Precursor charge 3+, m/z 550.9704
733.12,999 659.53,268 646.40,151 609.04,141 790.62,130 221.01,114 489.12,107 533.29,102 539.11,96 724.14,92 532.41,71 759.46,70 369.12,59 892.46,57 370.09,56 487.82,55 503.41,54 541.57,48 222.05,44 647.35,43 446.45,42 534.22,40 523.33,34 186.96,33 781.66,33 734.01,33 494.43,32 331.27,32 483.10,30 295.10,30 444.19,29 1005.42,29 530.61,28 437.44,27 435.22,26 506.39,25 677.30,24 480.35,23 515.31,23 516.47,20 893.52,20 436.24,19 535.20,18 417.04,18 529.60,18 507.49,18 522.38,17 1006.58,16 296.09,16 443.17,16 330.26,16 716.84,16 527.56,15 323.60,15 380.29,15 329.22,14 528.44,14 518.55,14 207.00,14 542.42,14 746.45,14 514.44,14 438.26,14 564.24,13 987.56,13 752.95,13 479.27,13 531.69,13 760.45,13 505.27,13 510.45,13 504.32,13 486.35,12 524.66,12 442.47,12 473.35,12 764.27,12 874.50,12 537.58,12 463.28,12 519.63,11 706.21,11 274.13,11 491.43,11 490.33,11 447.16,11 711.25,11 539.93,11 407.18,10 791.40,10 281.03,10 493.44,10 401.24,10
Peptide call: ADFTEISKIVTDLAK (confidence 0.99)
Chemical formula: C74H123N17O25
Calculated mass: 1649.8876 Da
Explained intensity: 58%
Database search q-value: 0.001
Observed mass: 1649.889 Da
Fragment matches: 186.96 -> b2 | 331.27 -> y3 | 435.22 -> b4 | 487.82 -> y9^2+ | 489.12 -> y13^3+ | 503.41 -> b9^2+ | 609.04 -> y11^2+ | 646.40 -> y6 | 647.35 -> y6 iso1 | 659.53 -> y12^2+ | 677.30 -> b6 | 724.14 -> y13-18^2+ | 733.12 -> y13^2+ | 759.46 -> y7 | 760.45 -> y7 iso1 | 790.62 -> y14^2+ | 892.46 -> b8 | 893.52 -> b8 iso1 | 1005.42 -> b9 | 1006.58 -> b9 iso1

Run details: Digestion enzyme: trypsin. Acquisition details: instrument LTQ Orbitrap Velos, fragmentation CID. Fragment tolerance: 0.5 m/z.